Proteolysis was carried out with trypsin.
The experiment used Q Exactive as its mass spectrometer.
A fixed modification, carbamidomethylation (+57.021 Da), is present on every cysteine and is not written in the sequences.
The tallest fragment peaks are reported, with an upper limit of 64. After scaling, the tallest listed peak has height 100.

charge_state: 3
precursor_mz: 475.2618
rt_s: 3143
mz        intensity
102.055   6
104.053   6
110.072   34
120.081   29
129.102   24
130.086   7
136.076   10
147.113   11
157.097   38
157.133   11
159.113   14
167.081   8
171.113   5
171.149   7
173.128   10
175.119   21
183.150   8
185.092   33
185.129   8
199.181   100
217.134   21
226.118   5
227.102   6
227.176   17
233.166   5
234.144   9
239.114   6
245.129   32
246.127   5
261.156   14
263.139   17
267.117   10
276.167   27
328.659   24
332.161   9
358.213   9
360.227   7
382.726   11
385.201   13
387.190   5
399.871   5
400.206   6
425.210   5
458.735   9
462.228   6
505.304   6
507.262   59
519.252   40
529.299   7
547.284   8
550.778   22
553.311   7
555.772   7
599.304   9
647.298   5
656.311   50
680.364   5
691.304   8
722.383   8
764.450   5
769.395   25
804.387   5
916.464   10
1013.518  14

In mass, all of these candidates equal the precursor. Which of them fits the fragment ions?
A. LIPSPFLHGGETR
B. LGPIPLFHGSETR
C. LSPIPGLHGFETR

Answer: A
The counts of b and y ions that match are 15 for A, 3 for B and 6 for C.

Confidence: almost certain, 99%
Interpreted peaks: 199.18 [a2], 507.26 [y9++], 656.31 [y6], 519.25 [y5], 157.10 [int. PS-CO], 110.07 [immonium H], 185.09 [int. PS], 245.13 [int. PF], 120.08 [immonium F], 276.17 [y2], 769.40 [y7], 328.66 [y6++], 550.78 [y10++], 175.12 [y1], 217.13 [int. PF-CO], 227.18 [b2], 1013.52 [y9], 385.20 [y7++], 916.46 [y8], 458.74 [y8++], 358.21 [int. PFL], 332.16 [int. SPF], 599.30 [y11++], 167.08 [int. PS-H2O], 400.21 [y11+++ isotope], 102.06 [immonium E], 462.23 [y4], 399.87 [y11+++]